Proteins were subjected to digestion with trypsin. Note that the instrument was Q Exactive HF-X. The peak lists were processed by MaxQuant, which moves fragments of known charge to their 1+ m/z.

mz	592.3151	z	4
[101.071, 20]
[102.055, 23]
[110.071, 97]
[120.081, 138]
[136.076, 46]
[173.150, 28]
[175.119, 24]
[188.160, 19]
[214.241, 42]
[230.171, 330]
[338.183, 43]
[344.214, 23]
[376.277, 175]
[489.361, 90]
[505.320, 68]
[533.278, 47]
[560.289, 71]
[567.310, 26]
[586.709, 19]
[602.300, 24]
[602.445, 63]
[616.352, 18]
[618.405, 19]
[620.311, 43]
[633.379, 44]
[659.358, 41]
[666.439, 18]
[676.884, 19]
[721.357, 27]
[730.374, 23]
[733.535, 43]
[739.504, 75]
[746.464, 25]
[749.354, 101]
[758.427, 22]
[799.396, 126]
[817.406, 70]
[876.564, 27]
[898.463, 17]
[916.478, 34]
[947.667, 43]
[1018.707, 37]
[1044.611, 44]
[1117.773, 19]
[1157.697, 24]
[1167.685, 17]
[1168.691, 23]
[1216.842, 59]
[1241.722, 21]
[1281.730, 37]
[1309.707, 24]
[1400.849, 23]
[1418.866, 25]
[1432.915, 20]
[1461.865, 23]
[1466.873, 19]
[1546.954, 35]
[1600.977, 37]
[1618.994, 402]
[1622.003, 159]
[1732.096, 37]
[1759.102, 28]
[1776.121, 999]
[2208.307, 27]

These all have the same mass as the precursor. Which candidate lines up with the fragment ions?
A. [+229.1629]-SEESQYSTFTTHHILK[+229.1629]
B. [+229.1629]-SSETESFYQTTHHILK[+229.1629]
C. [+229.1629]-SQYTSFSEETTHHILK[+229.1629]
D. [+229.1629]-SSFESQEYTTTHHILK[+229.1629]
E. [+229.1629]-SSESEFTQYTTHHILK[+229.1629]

(E)

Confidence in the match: confident
Fragment ions:
230.171	cleaved tag
376.277	y1
120.081	imm. F
749.354	b5
110.071	imm. H
489.361	y2
739.504	y4
602.445	y3
533.278	b3
136.076	imm. Y
620.311	b4
721.357	a5
876.564	y5
602.300	b4-H2O
102.055	imm. E
1241.722	y8
101.071	imm. Q
676.884	y9-NH3 2+